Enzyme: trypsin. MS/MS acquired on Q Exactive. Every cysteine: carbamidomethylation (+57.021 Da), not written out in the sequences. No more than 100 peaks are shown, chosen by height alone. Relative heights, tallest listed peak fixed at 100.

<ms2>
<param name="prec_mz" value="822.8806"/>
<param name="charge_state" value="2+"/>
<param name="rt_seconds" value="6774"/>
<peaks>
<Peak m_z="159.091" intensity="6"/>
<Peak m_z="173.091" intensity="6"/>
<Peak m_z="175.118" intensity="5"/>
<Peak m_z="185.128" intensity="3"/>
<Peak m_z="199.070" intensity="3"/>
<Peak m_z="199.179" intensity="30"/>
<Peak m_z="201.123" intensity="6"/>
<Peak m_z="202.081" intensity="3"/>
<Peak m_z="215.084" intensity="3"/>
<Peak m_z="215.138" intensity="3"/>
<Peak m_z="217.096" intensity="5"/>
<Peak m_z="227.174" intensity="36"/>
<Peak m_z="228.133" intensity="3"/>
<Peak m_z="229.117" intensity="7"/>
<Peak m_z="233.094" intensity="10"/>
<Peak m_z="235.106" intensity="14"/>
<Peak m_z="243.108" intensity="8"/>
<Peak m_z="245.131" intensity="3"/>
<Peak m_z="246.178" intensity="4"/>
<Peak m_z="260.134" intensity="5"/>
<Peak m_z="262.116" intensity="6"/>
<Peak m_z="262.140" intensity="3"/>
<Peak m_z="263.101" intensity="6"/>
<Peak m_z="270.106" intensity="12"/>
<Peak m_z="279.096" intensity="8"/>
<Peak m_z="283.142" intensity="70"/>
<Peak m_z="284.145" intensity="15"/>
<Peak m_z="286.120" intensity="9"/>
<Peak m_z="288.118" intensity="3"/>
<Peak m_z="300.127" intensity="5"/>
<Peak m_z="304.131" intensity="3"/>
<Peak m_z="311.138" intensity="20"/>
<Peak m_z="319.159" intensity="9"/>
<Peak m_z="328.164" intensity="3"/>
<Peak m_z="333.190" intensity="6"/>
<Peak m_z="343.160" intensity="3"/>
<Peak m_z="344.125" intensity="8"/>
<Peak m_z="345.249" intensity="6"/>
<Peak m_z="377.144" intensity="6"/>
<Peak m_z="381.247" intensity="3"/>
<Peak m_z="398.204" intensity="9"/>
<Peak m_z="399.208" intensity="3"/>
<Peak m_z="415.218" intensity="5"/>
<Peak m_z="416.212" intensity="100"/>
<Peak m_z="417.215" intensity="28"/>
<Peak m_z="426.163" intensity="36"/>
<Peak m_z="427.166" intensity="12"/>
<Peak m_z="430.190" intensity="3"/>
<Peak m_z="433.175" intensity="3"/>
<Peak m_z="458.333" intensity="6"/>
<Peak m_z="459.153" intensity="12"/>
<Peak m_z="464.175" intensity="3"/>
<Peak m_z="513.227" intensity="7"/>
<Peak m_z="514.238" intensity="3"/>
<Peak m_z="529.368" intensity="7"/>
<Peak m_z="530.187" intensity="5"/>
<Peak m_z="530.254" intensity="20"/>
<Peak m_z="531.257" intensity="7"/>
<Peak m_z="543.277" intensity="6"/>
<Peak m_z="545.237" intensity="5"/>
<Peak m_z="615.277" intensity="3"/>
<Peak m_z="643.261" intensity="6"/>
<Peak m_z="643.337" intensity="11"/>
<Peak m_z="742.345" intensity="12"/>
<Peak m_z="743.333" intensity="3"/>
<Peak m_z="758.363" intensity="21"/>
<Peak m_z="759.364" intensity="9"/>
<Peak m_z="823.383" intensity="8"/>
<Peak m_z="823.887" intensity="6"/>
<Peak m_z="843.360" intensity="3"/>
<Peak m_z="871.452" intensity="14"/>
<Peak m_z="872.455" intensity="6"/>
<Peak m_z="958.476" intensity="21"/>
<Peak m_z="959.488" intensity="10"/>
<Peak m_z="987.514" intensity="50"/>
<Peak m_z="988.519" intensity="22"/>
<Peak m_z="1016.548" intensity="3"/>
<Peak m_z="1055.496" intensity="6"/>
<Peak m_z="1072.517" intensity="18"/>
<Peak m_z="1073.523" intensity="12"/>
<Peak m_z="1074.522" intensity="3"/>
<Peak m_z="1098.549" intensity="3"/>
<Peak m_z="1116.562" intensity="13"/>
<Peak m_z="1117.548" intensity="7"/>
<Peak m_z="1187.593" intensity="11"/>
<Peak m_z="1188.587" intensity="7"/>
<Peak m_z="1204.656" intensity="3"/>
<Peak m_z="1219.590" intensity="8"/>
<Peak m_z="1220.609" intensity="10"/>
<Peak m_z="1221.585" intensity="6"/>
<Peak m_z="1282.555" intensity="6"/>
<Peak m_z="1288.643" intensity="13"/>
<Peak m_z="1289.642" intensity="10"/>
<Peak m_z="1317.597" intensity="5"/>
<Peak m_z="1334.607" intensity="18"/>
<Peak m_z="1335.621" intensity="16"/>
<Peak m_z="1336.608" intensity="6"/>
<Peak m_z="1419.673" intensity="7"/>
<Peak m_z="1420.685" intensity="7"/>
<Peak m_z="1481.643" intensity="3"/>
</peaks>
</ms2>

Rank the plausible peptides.
FYDFNSLNVEPGDK
Confidence: firm, 99%

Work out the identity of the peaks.
262.140,y2
270.106,internal PGD
283.142,a2
284.145,a2 iso1
311.138,b2
319.159,y3
343.160,internal NVE
377.144,internal DFN
398.204,y4-H2O
399.208,y4-H2O iso1
416.212,y4
417.215,y4 iso1
426.163,b3
427.166,b3 iso1
464.175,internal DFNS
758.363,y7
759.364,y7 iso1
871.452,y8
872.455,y8 iso1
958.476,y9
959.488,y9 iso1
1055.496,y10-NH3
1072.517,y10
1073.523,y10 iso1
1074.522,y10 iso2
1219.590,y11
1317.597,y12-NH3
1334.607,y12
1335.621,y12 iso1